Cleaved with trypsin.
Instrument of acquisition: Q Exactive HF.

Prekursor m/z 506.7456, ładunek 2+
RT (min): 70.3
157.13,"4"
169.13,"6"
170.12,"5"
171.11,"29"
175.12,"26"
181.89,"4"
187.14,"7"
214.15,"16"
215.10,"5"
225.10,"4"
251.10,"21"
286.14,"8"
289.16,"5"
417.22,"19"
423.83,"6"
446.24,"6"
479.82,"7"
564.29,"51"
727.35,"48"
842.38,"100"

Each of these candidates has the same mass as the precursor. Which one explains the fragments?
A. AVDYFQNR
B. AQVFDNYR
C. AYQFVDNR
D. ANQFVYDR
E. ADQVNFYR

Chosen: A (AVDYFQNR).

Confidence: 0.99
Fragment matches:
  175.12 y1
  289.16 y2
  417.22 y3
  564.29 y4
  727.35 y5
  842.38 y6
  171.11 b2
  286.14 b3
  215.10 int VD